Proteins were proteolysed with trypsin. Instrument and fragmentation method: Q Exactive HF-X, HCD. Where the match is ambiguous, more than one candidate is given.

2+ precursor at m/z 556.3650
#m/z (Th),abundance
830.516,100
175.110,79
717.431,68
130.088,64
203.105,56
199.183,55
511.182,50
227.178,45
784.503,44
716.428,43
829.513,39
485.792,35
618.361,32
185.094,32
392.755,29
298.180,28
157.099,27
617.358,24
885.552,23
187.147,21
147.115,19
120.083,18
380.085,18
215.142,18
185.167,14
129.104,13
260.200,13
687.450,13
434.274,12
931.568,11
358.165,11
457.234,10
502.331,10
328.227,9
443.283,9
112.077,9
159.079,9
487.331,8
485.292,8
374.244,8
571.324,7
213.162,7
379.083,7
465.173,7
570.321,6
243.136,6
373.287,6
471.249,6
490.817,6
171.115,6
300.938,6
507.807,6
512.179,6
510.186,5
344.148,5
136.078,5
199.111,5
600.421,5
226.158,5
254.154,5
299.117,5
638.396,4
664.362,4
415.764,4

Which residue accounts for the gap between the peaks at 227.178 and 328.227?
It works out to 101.049, which fits threonine (T) (residue mass 101.048).

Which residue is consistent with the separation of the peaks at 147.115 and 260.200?
Between the peaks lies a gap of 113.085, matching leucine or isoleucine (L/I), for which the residue mass is 113.084.

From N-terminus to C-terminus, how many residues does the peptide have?
It has 10 residues.

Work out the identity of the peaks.
ion	m/z
y1	147.115
y2	260.200
y3	374.244
y4	487.331
y5	600.421
y6	687.450
y7	784.503
y7(2+)	392.755
y8	885.552
y8(2+)	443.283
b2	227.178
b3	328.227
y1-H2O	129.104
y1-NH3	130.088
y8-H2O(2+)	434.274
y9-H2O(2+)	490.817
a2	199.183
internal PSL	298.180
internal PSLLNL	638.396

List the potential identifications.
{"LLTPSLLNLK": "high, 99%"}

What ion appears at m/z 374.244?
The peak at m/z 374.244 is y3: the last 3 residues (NLK), charge 1+.